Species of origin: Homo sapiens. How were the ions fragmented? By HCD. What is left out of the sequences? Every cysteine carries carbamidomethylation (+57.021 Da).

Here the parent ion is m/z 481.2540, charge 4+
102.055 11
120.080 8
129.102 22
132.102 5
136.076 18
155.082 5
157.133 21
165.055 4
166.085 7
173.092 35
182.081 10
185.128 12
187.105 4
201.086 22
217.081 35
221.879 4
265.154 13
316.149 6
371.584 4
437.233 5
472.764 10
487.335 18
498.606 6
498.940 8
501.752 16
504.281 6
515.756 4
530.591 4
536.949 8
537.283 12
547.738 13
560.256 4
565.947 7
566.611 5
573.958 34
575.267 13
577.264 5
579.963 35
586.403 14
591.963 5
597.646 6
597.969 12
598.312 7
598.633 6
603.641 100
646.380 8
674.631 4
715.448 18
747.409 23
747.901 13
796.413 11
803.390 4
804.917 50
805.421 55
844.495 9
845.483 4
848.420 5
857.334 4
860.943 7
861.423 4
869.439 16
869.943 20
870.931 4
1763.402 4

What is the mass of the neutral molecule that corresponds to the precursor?
1920.987 Da, found by subtracting 1.00728 from the m/z and multiplying the difference by 4.

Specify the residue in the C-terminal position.
Residue: leucine or isoleucine (L/I).

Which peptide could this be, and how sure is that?
1) IAEDSDRKYEEVARKL, 0.99

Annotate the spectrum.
[(603.641, "y15 3+"), (805.421, "y13 2+ 13C"), (804.917, "y13 2+"), (173.092, "internal AE-CO"), (579.963, "y14 3+"), (747.409, "y12 2+"), (201.086, "internal AE"), (157.133, "a2"), (869.943, "y14 2+ 13C"), (715.448, "y6"), (487.335, "y4"), (136.076, "Imm-Y"), (869.439, "y14 2+"), (586.403, "y5"), (537.283, "y13 3+ 13C"), (185.128, "b2"), (102.055, "Imm-E"), (796.413, "y13-NH3 2+"), (844.495, "y7"), (498.940, "y12 3+ 13C"), (646.380, "y10 2+"), (536.949, "y13 3+"), (860.943, "y14-NH3 2+"), (498.606, "y12 3+"), (504.281, "y8 2+"), (597.646, "b15 3+"), (132.102, "y1")]

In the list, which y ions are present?
y1, y4, y5, y6, y7, y8, y10, y12, y13, y14 and y15.